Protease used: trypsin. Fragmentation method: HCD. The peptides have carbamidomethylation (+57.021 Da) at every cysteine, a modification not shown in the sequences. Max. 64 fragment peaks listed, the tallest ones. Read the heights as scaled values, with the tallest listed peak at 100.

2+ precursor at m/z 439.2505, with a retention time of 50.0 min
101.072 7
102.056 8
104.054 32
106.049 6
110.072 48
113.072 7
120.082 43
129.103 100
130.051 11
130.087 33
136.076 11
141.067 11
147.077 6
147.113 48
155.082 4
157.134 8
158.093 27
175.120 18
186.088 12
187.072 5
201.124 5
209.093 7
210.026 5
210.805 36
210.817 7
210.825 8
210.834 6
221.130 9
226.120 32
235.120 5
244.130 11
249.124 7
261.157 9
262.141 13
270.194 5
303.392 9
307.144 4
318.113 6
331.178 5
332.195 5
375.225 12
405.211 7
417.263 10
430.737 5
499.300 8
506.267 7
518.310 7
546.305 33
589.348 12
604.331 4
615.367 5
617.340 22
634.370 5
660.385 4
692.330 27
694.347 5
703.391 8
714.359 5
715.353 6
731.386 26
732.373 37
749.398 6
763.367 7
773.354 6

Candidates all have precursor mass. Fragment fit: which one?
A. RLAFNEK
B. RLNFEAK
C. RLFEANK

Choice C, RLFEANK. b and y ions that find a matching peak: 3 for A, 3 for B and 8 for C.

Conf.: fairly high
Fragment matches: y(1) at 147.113, y(2) at 261.157, y(3) at 332.195, b(2) at 270.194, b(3) at 417.263, b(4) at 546.305, b(5) at 617.340, b(6) at 731.386, y(1)-H2O at 129.103, y(1)-NH3 at 130.087, y(2)-NH3 at 244.130, b(6)-NH3 at 714.359, a(4) at 518.310, a(5) at 589.348, a(6) at 703.391, prec-NH3++ at 430.737, imm(E) at 102.056, imm(F) at 120.082